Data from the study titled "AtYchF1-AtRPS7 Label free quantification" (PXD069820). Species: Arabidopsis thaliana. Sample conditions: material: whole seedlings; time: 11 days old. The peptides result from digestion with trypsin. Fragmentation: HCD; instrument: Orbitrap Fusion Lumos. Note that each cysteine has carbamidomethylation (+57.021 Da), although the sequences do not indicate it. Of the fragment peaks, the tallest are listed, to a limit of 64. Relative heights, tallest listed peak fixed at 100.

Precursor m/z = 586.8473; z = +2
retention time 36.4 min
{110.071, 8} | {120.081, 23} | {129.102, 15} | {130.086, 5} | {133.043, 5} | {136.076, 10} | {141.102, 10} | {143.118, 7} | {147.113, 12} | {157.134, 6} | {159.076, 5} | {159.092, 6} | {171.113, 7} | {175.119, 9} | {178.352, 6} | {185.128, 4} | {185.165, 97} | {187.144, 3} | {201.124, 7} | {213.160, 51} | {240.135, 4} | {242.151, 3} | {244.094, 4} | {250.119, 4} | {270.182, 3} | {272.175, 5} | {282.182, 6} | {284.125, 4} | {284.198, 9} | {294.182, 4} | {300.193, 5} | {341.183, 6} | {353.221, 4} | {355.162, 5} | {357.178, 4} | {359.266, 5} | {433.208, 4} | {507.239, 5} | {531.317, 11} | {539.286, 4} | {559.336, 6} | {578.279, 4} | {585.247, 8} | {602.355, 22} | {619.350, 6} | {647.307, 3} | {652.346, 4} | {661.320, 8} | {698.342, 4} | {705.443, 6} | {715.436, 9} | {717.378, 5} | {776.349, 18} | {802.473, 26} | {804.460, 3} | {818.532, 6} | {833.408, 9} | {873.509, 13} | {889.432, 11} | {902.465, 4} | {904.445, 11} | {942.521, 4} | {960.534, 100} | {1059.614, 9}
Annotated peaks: y1 +K = 147.11, y3 +IV = 359.27, y5 +GD = 531.32, y6 +A = 602.36, y7 +I = 715.44, y8 +S = 802.47, y9 +A = 873.51, y10 +S = 960.53, y11 +V = 1059.61, b2 +IV = 213.16, b3 +S = 300.19, y1-H2O = 129.10, y1-NH3 = 130.09, y10-H2O = 942.52, b3-H2O = 282.18, b4-H2O = 353.22, a2 = 185.17, internal-IA-CO = 157.13, internal-SA = 159.08, internal-IA = 185.13, internal-SI = 201.12, internal-IAG = 242.15, internal-AGD = 244.09, internal-IAGD = 357.18
Proposed peptides:
1. IVSASIAGDIVK [99%]
Chemical formula: C52H93N13O17
Monoisotopic mass: 1171.6812 Da
Error: -1.0 ppm
Matched intensity: 62%
Observed mass: 1171.680 Da
Specificity: one end was not made by the enzyme
Order not shown by the fragments: G8-D9, I10-V11